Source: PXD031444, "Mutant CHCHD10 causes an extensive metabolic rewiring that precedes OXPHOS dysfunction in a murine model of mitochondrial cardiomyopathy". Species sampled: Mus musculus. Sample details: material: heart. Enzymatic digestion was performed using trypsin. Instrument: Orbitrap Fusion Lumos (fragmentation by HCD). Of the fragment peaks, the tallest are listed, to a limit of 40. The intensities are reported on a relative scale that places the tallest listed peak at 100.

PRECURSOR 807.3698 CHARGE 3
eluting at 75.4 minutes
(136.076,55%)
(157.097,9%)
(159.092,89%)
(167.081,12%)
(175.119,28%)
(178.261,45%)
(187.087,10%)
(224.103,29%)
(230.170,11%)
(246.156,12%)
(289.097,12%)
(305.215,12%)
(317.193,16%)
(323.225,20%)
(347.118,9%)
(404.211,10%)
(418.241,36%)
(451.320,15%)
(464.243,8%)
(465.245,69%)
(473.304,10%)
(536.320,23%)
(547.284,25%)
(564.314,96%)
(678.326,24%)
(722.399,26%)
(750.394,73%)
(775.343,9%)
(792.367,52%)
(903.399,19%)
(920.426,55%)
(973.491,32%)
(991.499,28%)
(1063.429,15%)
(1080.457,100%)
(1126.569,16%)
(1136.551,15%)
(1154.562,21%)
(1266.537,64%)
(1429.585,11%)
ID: [TMTpro]-C[Carbamidomethyl]VWGPSYWC[Carbamidomethyl]QNMETAAR, 99%
Modifications: a TMTpro tag on the N-terminus, carbamidomethylation on C1 and carbamidomethylation on C9 | Chemical formula: C99[13C]7H155N27[15N]2O30S3 | Calculated mass: 2419.0832 Da | Precursor error: +1.8 ppm | Intensity explained: 84% | Backbone bonds with an ion: 14 of 16 | Protein match: Prosaposin (Psap, Q61207) | Measured neutral mass: 2419.088 Da
Ion assignments:
(136.076,55%) Y immonium
(157.097,9%) unknown
(159.092,89%) W immonium
(167.081,12%) unknown
(175.119,28%) y1
(178.261,45%) unknown
(187.087,10%) unknown
(224.103,29%) unknown
(230.170,11%) unknown
(246.156,12%) y2
(289.097,12%) C[Carbamidomethyl]Q internal
(305.215,12%) tag ion
(317.193,16%) y3
(323.225,20%) unknown
(347.118,9%) WC[Carbamidomethyl] internal
(404.211,10%) unknown
(418.241,36%) y4
(451.320,15%) unknown
(464.243,8%) unknown
(465.245,69%) b1
(473.304,10%) unknown
(536.320,23%) a2
(547.284,25%) y5
(564.314,96%) b2
(678.326,24%) y6
(722.399,26%) a3
(750.394,73%) b3
(775.343,9%) y7-NH3
(792.367,52%) y7
(903.399,19%) y8-NH3
(920.426,55%) y8
(973.491,32%) b6-H2O
(991.499,28%) b6
(1063.429,15%) y9-NH3
(1080.457,100%) y9
(1126.569,16%) a7
(1136.551,15%) b7-H2O
(1154.562,21%) b7
(1266.537,64%) y10
(1429.585,11%) unknown